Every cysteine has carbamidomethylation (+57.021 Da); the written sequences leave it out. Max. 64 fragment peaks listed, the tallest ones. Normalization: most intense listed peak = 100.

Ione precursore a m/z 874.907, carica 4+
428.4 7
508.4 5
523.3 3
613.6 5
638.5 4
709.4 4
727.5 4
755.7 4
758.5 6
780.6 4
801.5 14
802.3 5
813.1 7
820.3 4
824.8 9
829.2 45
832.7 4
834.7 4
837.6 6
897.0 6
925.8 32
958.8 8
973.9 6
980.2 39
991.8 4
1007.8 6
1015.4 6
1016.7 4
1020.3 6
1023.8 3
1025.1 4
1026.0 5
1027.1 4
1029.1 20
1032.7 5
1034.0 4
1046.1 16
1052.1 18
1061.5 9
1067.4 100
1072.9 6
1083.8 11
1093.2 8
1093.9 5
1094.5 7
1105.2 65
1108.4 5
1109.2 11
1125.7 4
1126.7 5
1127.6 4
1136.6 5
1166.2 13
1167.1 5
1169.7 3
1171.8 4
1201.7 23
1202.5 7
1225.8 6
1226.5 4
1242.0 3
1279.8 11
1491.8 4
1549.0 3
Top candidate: ALIDM(+15.99)YSEGVADLGEM(+31.99)IMHFPLCPPAEKDAK (tentative); alternatively ALIDM(+15.99)YSEGVADLGEMIM(+31.99)HFPLCPPAEKDAK (tentative)
These differ only in where the modification sits.
From protein: Glutathione S-transferase A1 (GSTA1, Q28035)
Precursor neutral mass: 3495.599 Da
Fragment ions (first sequence):
y7: 758.5
y21^3: 801.5
y25^3: 925.8
y16^2: 958.8
y26^3: 980.2
y9: 1015.4
y27^3: 1029.1
y18^2: 1052.1
y28-17^3 or y28-18^3: 1061.5
y28^3 or a10: 1067.4
y29^3: 1105.2
y19^2: 1108.4
y20^2: 1166.2
y21^2: 1201.7
y23^2: 1279.8

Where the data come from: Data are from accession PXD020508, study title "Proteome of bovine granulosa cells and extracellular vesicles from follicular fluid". Biological source: Bos taurus. Sample details: material: granulosa cells; setting: small antral follicles 3-6 mm; extract: SDS-PAGE 10 bands, in-gel trypsin digest. Protease used: trypsin. Run on LTQ Orbitrap Velos. Fragment masses are of low resolution, good to about 0.5 m/z.